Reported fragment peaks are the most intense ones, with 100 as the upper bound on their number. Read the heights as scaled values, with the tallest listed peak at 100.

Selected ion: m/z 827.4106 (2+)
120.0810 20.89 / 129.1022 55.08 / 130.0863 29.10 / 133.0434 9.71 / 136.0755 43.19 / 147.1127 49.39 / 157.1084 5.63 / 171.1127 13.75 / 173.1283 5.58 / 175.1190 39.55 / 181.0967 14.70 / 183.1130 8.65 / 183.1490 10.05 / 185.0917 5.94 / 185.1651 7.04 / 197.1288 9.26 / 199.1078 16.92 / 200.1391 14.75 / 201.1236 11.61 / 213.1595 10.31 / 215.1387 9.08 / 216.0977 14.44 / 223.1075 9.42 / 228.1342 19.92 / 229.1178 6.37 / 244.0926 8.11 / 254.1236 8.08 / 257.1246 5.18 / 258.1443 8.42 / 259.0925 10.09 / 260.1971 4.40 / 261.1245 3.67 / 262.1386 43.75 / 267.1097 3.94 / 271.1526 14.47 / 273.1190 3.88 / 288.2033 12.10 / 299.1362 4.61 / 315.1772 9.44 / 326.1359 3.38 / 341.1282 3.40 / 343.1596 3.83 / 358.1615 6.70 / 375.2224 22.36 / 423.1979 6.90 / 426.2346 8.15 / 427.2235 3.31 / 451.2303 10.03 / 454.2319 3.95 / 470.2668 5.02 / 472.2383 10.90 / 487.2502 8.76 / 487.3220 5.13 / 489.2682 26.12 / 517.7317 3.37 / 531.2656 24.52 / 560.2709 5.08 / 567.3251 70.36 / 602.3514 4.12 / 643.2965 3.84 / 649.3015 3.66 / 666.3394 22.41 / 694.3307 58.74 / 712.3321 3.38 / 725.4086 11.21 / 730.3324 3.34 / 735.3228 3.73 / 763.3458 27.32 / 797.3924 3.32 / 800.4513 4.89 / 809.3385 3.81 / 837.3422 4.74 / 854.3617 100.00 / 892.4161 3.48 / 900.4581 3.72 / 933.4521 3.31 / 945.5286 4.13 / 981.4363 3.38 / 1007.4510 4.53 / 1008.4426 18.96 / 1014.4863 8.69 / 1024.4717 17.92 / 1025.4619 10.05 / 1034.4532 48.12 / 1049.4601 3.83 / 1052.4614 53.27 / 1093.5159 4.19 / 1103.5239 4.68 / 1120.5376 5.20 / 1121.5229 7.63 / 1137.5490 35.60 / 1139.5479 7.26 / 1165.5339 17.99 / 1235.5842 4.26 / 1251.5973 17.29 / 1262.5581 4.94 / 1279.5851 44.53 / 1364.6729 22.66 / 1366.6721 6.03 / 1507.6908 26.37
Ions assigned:
* 129.10 = y1-H2O
* 130.09 = y1-NH3
* 133.04 = immonium C(cam)
* 136.08 = immonium Y
* 147.11 = y1
* 171.11 = PT-CO internal
* 181.10 = PT-H2O internal
* 197.13 = TI-H2O internal
* 199.11 = PT internal
* 200.14 = IN-CO internal
* 201.12 = LD-CO internal
* 215.14 = TI internal
* 228.13 = IN internal
* 229.12 = LD internal
* 254.12 = b2-NH3
* 261.12 = PY internal
* 262.14 = y2
* 271.15 = b2
* 343.16 = NLD internal
* 375.22 = y3
* 426.23 = PTIN internal
* 472.24 = y4-NH3
* 489.27 = y4
* 517.73 = b8-H2O^2
* 531.27 = b4
* 602.35 = y5
* 666.34 = a5
* 694.33 = b5
* 800.45 = y7
* 837.34 = b6-NH3
* 854.36 = b6
* 1024.47 = a8
* 1034.45 = b8-H2O
* 1052.46 = b8
* 1137.55 = a9
* 1165.53 = b9
* 1251.60 = a10
* 1262.56 = b10-NH3
* 1279.59 = b10
* 1507.69 = b12
Rank 1: RNPYYC[Carbamidomethyl]PTINLDK
Conf.: 90%
Modified residues: carbamidomethylation on C6 | Mass error: +5.2 ppm | Share of listed intensity explained: 64% | Taxon: Schistosoma mansoni | Order not shown by the fragments: R1-N2, P3-Y4, P7-T8

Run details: Sample species: Schistosoma mansoni. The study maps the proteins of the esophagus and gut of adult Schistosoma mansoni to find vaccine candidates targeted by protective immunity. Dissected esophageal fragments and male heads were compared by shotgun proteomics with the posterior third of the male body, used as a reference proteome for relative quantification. Recorded for this sample: material: male head; time: adult, 45 days after mouse infection; sex: male. Proteolysis was carried out with trypsin.